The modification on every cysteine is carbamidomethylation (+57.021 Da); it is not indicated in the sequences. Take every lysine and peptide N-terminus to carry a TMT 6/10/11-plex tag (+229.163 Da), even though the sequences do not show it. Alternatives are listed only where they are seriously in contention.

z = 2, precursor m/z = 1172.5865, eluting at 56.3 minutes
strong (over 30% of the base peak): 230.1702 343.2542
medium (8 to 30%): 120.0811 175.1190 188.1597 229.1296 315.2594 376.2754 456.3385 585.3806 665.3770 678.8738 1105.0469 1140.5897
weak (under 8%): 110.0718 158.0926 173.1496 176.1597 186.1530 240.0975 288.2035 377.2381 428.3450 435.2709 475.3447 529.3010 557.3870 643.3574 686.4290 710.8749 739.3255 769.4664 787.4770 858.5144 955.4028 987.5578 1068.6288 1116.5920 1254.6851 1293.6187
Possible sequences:
1) LLETTAEEQQQDFM[Oxidation]FLR (99%)
Modified residues: oxidation on M14; Calculated mass: 2343.1620 Da; Precursor error: -1.5 ppm; Matched intensity: 73%; Cleavages seen: 11 of 16; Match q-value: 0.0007; From protein: tRNA methyltransferase 10 homolog C (Trmt10c, Q3UFY8); Protein positions: 160-176; Neutral mass: 2343.158 Da; Stretches of unproven order: Q9-M14
Peak labels: 120.0811 is immonium F; 158.0926 is y_1-NH3; 175.1190 is y_1; 230.1702 is cleaved tag; 288.2035 is y_2; 315.2594 is a_1; 343.2542 is b_1; 428.3450 is a_2; 435.2709 is y_3; 456.3385 is b_2; 557.3870 is a_3; 585.3806 is b_3; 665.3770 is y_5-CH4SO; 686.4290 is b_4; 769.4664 is b_5-H2O; 787.4770 is b_5; 858.5144 is b_6; 987.5578 is b_7; 1116.5920 is b_8; 1140.5897 is p-CH4SO^2+; 1293.6187 is y_10-CH4SO

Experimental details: Taxon: Mus musculus. Sample conditions: strain: C57BL/6 background; material: tibialis anterior muscle; health: mixed: healthy and Duchenne muscular dystrophy models; time: 16 weeks of age; multiplexed genotypes: wild type, mdx, mdx52 (3 mice each); fraction: IEF fraction 17. Proteins were subjected to digestion with trypsin. Acquired on Q Exactive with HCD.